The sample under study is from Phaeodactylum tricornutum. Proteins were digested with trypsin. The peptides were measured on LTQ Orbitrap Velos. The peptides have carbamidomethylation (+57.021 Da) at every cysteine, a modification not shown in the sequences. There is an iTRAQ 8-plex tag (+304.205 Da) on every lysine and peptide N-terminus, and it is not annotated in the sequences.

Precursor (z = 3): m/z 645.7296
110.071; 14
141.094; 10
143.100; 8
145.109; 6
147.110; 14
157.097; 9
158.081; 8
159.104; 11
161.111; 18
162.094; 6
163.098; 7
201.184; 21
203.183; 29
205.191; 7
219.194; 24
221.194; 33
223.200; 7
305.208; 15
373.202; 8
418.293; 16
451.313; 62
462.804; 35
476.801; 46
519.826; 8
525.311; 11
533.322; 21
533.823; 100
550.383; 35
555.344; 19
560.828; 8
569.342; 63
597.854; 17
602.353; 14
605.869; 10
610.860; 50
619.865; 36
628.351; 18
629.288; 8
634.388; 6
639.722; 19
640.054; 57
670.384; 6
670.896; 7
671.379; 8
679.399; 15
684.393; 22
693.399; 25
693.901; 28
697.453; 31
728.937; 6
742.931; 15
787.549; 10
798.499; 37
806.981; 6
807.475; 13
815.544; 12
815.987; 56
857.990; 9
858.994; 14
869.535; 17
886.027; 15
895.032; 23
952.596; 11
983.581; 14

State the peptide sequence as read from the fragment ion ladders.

Precursor: m/z 645.7296; charge: 3+; neutral mass: 1934.167 Da.

y series read C-terminus first; origin at water plus a proton (19.018):
y1 451.313: +432.295 = K(+304.21)
y2 550.383: +99.070 = V
y3 697.453: +147.070 = F
y4 798.499: +101.046 = T
y5 869.535: +71.036 = A
y6 983.581: +114.046 = N
Step from the last y ion to MH+: 951.59 = a gap, left open

The b ladder begins at 1.007 (a proton) and is read from the N-terminus:
b1 418.293: +417.286 = L/I with the terminal +304.21
b 815.544: +397.251 = a gap, left open
b 952.596: +137.052 = H

From these steps alone: L{397.251}HNATFVK. Each L may be isoleucine.

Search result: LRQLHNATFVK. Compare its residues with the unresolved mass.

397.251 Da is RQL, whose residues add up to 397.244.
Whole peptide: calculated 1934.168 Da, measured 1934.167.

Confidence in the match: 99%
Marked peaks:
451.313: y1 +K
550.383: y2 +V
697.453: y3 +F
798.499: y4 +T
869.535: y5 +A
983.581: y6 +N
560.828: y7(2+) +H
418.293: b1 +L
815.544: b4 +RQL
952.596: b5 +H
476.801: b5(2+)
533.823: b6(2+) +N
569.342: b7(2+) +A
619.865: b8(2+) +T
693.399: b9(2+) +F
742.931: b10(2+) +V
525.311: b6-NH3(2+)
610.860: b8-H2O(2+)
684.393: b9-H2O(2+)
639.722: precursor-H2O(3+)
640.054: precursor-NH3(3+)
110.071: imm H
693.901: b9(2+) 13C